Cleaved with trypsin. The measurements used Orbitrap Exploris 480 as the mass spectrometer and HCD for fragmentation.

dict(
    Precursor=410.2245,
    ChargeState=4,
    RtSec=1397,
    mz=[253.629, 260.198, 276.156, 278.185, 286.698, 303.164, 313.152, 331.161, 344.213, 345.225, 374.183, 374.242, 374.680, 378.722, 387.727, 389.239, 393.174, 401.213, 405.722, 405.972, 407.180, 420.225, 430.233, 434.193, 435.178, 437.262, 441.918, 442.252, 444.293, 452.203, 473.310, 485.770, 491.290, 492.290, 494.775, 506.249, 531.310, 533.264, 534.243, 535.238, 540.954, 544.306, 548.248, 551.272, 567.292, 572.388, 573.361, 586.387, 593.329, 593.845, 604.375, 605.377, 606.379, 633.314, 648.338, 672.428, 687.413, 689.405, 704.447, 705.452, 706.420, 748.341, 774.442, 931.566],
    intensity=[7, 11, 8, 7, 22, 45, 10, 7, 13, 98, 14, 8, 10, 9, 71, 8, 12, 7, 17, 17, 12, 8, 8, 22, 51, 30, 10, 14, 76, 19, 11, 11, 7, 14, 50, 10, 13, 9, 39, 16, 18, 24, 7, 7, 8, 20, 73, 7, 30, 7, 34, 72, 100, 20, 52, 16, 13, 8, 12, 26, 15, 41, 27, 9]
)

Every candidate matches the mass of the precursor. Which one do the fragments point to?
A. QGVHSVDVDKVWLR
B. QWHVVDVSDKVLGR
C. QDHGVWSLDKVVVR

B = QWHVVDVSDKVLGR. b and y ions matched to peaks: 2 for A, 15 for B and 1 for C.

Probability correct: 0.99
Peak assignments:
345.225: y3
444.293: y4
387.727: y7^2
435.178: b3-17
494.775: y9^2
748.341: b6-17
534.243: b4-17
437.262: y8^2
774.442: y7
544.306: y10^2
434.193: b3-18
286.698: y5^2
633.314: b5-17
572.388: y5
452.203: b3
405.972: parent-17^4
405.722: parent-18^4
374.183: b6-18^2
442.252: y12^3 isotope
687.413: y6
344.213: y6^2
485.770: y9-18^2
313.152: SDK-18 internal
441.918: y12^3
374.680: b6-17^2
378.722: y7-18^2
533.264: b4-18
430.233: VSDK internal
593.845: y11^2
551.272: b4
278.185: y5-17^2
331.161: SDK internal